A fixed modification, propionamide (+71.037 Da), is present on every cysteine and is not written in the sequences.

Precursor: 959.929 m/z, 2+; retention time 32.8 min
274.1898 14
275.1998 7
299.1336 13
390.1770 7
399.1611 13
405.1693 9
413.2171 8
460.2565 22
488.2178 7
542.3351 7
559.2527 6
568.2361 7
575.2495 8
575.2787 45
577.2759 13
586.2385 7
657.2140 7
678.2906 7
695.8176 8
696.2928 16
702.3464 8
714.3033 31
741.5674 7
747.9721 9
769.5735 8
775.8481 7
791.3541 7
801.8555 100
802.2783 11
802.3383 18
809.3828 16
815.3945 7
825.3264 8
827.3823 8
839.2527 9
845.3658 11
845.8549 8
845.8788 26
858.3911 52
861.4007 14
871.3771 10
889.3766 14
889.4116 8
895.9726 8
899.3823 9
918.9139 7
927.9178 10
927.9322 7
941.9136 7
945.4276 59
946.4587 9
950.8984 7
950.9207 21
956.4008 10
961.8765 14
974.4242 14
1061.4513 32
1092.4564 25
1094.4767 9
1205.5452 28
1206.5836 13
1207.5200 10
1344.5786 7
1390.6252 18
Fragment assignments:
y2 +VR	274.1898
y4 +GE	460.2565
y5 +N(deam)	575.2787
y8 +PGE	858.3911
y9 +S	945.4276
y10 +M(ox)	1092.4564
y11 +L	1205.5452
y13 +GQ	1390.6252
y13^2+	695.8176
y15^2+ +PD	801.8555
y16^2+ +S	845.3658
b7	586.2385
b8 +Q	714.3033
b9 +L	827.3823
b10 +M(ox)	974.4242
b11 +S	1061.4513
b14 +PGE	1344.5786
b4-18	299.1336
b7-18	568.2361
b8-18	696.2928
b9-18	809.3828
b10-18	956.4008
precursor-64^2+	927.9322
precursor-18^2+	950.9207
Possible identities: {"AASSPDGQLM(ox)SPGEN(deam)GEVR": 0.98}
Mods: oxidation on M10 and deamidation on N15
Elemental formula: C76H123N23O33S
Share of listed intensity explained: 60%
Backbone bonds with an ion: 11 of 18
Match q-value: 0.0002
From protein: Protein kinase C epsilon type (PRKCE, Q02156)
Position in protein: 378-396
Species: Homo sapiens

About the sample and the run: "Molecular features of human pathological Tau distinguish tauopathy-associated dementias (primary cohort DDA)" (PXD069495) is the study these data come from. This sample is of Homo sapiens origin. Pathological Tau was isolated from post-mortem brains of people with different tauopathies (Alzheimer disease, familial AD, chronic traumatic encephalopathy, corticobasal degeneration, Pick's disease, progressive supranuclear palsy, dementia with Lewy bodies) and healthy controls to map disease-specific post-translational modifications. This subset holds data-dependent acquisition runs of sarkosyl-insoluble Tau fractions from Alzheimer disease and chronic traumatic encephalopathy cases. Sample conditions: material: cerebral cortex; clinical group: chronic traumatic encephalopathy; extract: sarkosyl-insoluble fraction. Cleaved with trypsin. Spectra from timsTOF Pro.